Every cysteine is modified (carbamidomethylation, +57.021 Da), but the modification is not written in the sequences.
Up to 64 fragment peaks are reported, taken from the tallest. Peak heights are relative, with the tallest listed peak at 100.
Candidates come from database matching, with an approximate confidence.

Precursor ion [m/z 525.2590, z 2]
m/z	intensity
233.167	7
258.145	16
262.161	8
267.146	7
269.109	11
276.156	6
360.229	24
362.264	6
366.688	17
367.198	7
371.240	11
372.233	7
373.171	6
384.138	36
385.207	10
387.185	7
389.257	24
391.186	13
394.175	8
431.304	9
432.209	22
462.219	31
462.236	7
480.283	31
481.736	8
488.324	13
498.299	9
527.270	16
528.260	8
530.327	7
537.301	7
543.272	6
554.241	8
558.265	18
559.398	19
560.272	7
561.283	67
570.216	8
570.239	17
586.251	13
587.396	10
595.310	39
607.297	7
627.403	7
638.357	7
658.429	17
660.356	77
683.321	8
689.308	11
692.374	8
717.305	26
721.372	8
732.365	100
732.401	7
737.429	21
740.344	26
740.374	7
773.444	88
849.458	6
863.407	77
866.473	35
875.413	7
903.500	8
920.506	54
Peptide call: SVMHDLGYK (prob. 99%)
Modified residues: none | Elemental formula: C46H72N12O14S | Explained intensity: 29% | Cleavages seen: 7 of 8 | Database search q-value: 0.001 | Order not fixed by the main ion series: Y8-K9
Peak identities:
367.198 y3
480.283 y4
595.310 y5
732.365 y6
366.688 y6++
863.407 y7
432.209 y7++
481.736 y8++
570.239 b5
683.321 b6
740.344 b7
Looks chimeric with: KFIVVADEK (2+), giving y2 276.156, b3 389.257, y3 391.186, y4 462.219, b4 488.324, b5 587.396, b6 658.429, y6 660.356, y7 773.444, y8 920.506

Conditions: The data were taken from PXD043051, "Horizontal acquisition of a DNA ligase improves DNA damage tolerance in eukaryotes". The biological source of the sample is Adineta vaga. Experimental condition: material: whole animal soluble protein extract. Enzyme used for proteolysis: trypsin. Which instrument? timsTOF Pro.